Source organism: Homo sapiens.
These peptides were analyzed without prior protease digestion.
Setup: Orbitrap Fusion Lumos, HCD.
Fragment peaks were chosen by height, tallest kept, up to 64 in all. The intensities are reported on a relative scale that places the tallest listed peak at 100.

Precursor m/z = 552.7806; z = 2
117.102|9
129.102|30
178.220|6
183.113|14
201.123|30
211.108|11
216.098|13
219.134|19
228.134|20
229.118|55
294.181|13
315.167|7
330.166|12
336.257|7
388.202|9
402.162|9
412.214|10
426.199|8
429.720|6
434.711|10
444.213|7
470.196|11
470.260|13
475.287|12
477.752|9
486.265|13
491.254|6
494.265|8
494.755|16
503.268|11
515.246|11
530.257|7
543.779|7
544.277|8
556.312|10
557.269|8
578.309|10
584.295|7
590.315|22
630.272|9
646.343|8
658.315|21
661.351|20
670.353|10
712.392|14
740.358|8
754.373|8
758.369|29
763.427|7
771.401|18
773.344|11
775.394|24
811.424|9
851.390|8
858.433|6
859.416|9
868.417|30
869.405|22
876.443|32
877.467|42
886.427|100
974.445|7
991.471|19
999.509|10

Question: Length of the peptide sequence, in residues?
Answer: 10 residues.

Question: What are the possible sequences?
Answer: LDTNADKQLS
ID confidence: 0.99

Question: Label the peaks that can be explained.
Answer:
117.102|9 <?>
129.102|30 <?>
178.220|6 <?>
183.113|14 <?>
201.123|30 <a2>
211.108|11 <b2-18>
216.098|13 <internal TN>
219.134|19 <y2>
228.134|20 <?>
229.118|55 <b2>
294.181|13 <?>
315.167|7 <internal ADK>
330.166|12 <b3>
336.257|7 <?>
388.202|9 <y7^2>
402.162|9 <internal DTNA>
412.214|10 <?>
426.199|8 <b4-18>
429.720|6 <y8-18^2>
434.711|10 <b8-18^2>
444.213|7 <b4>
470.196|11 <?>
470.260|13 <?>
475.287|12 <y4>
477.752|9 <?>
486.265|13 <?>
491.254|6 <b9-18^2>
494.265|8 <?>
494.755|16 <?>
503.268|11 <?>
515.246|11 <b5>
530.257|7 <?>
543.779|7 <prec-18^2>
544.277|8 <prec-18^2 13C>
556.312|10 <?>
557.269|8 <?>
578.309|10 <?>
584.295|7 <?>
590.315|22 <y5>
630.272|9 <b6>
646.343|8 <?>
658.315|21 <?>
661.351|20 <y6>
670.353|10 <?>
712.392|14 <?>
740.358|8 <b7-18>
754.373|8 <?>
758.369|29 <b7>
763.427|7 <?>
771.401|18 <?>
773.344|11 <?>
775.394|24 <y7>
811.424|9 <?>
851.390|8 <?>
858.433|6 <y8-18>
859.416|9 <y8-17>
868.417|30 <b8-18>
869.405|22 <b8-17>
876.443|32 <y8>
877.467|42 <?>
886.427|100 <b8>
974.445|7 <y9-17>
991.471|19 <y9>
999.509|10 <b9>

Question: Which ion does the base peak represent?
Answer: Identity of m/z 886.427: b8 - the first 8 residues (LDTNADKQ), charge 1+.